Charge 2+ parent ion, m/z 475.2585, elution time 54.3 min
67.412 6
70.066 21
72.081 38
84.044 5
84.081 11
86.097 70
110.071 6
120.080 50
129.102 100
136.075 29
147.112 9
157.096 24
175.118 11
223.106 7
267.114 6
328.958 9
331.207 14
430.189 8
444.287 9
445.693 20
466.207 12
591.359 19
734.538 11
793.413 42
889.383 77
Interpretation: GVSDFLGVR
Probability correct: 99%
Lower-ranked matches: n/a
PTMs: none
Elemental formula: C42H68N12O13
Calculated mass: 948.5029 Da
Error: -0.5 ppm
Explained intensity: 61%
Protein match: Small ribosomal subunit protein uS12m (RPS12, P15755)
Organism: Paramecium tetraurelia
Observed mass: 948.502 Da
Annotated peaks:
175.12,y1
331.21,y3
444.29,y4
591.36,y5
793.41,y7
157.10,b2
129.10,a2
72.08,imm(V)
86.10,imm(L/I)
120.08,imm(F)

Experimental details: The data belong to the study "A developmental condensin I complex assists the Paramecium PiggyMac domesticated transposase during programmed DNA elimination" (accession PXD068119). Taxon: Paramecium tetraurelia. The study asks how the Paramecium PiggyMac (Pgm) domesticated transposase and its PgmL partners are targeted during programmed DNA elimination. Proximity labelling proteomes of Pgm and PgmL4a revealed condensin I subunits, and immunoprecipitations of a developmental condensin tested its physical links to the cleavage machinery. Protein cleavage by trypsin. Spectra from timsTOF Pro 2.